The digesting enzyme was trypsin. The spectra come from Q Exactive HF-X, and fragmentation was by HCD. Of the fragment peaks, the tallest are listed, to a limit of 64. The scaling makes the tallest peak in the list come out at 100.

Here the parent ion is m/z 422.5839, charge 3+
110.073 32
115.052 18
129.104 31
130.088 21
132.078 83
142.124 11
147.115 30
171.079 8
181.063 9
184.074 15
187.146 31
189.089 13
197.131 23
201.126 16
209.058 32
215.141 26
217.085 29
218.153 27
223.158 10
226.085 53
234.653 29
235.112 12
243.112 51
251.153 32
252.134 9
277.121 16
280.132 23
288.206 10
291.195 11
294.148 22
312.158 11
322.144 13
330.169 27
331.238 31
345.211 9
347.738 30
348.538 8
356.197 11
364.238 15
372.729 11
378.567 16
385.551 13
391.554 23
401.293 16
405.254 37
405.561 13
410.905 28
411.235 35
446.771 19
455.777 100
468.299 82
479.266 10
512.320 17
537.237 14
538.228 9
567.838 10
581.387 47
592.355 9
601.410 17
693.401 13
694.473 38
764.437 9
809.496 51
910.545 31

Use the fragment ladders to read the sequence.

Precursor m/z = 422.5839, charge = 3+, neutral mass = 1264.730 Da.

For the y series, read from the C-terminus and start from water plus a proton (19.018):
y1 147.115: +128.097 = K
y2 218.153: +71.038 = A
y3 331.238: +113.085 = L/I
y4 468.299: +137.061 = H
y5 581.387: +113.088 = L/I
y6 694.473: +113.086 = L/I
y7 809.496: +115.023 = D
y8 910.545: +101.049 = T
MH+ minus the last y ion: 355.19 = a gap, not read here

b series, N-terminal residue first, counted from a proton (1.007):
b2 243.112: +242.105 = perhaps N + Q (order unknown)
b3 356.197: +113.085 = L/I

So far the sequence reads <gap 242.105>LTDLLHLAK, with masses in place of the unread parts. Any L could be I.

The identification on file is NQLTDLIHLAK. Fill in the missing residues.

- NQ: calculated 242.102, observed 242.105
The peptide's calculated mass is 1264.714 Da.

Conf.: 99%
Assigned peaks: {"110.073": "imm H", "129.104": "y1-H2O", "130.088": "y1-NH3", "147.115": "y1", "187.146": "internal LT-CO", "189.089": "internal TD-CO", "197.131": "internal LT-H2O", "201.126": "y2-NH3", "215.141": "internal LT", "217.085": "internal TD", "218.153": "y2", "223.158": "internal IH-CO", "226.085": "b2-NH3", "234.653": "y4²⁺", "243.112": "b2", "251.153": "internal IH", "291.195": "y5²⁺", "312.158": "internal LTD-H2O", "330.169": "internal LTD", "331.238": "y3", "347.738": "y6²⁺", "356.197": "b3", "364.238": "internal LIH", "405.254": "y7²⁺", "446.771": "y8-H2O²⁺", "455.777": "y8²⁺", "468.299": "y4", "479.266": "internal DLIH", "512.320": "y9²⁺", "567.838": "y10-NH3²⁺", "581.387": "y5", "694.473": "y6", "809.496": "y7", "910.545": "y8"}